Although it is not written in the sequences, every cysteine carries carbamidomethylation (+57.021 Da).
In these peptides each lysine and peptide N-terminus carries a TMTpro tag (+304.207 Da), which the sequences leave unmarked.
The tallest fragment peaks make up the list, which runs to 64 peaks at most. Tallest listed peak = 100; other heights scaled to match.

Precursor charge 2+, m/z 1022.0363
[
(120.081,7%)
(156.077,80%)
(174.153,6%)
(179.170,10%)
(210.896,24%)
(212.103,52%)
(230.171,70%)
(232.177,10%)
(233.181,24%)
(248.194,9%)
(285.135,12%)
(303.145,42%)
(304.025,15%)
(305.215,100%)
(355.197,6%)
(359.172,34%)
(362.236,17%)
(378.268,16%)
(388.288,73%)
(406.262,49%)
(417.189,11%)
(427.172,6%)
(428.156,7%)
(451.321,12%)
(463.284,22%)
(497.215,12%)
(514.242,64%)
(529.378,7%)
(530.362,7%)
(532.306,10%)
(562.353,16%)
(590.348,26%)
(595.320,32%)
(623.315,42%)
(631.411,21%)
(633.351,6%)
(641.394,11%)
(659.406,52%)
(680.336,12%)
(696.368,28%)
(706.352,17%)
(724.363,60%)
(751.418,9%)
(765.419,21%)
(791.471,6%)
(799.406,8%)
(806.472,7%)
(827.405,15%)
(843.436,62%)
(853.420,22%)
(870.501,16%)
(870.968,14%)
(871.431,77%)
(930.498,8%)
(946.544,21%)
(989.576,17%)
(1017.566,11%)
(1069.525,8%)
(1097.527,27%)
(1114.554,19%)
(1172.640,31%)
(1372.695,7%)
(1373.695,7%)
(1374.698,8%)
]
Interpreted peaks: y(1) at 156.08, y(2) at 303.15, y(3) at 417.19, y(4) at 514.24, y(5) at 946.54, y(7) at 1172.64, b(1) at 406.26, b(2) at 463.28, b(3) at 623.32, b(4) at 724.36, b(5) at 871.43, b(7) at 1097.53, b(8)++ at 765.42, b(10)++ at 870.97, y(2)-H2O at 285.14, y(4)-NH3 at 497.22, b(4)-H2O at 706.35, b(5)-H2O at 853.42, a(1) at 378.27, a(3) at 595.32, a(4) at 696.37, a(5) at 843.44, a(7) at 1069.53, internal PN at 212.10, internal PNF at 359.17, internal KP at 530.36, internal EK at 562.35, internal PEK-H2O at 641.39, internal PEK at 659.41, internal KPNF at 791.47, internal FPEK at 806.47, internal PEKPN at 870.50, internal PEKPNF at 1017.57, imm. F at 120.08, tag ion at 305.22
Candidate: TGCTFPEKPNFH
Confidence in the match: 99%
Modified residues: only the fixed ones
Calculated monoisotopic mass: 2042.0541 Da
Error: +1.9 ppm
Explained intensity: 70%
From protein: Adenosine kinase (Adk, A0A0G2K6X9)
Protein positions: 392-403
Protein's organism: Rattus norvegicus
Observed mass: 2042.058 Da

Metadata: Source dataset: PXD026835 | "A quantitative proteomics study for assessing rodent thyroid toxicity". Species sampled: Rattus norvegicus. Sample details: strain: Wistar (RjHan:WI), male; material: liver; fraction: 1. Protease: trypsin. Acquisition: HCD on Q Exactive HF.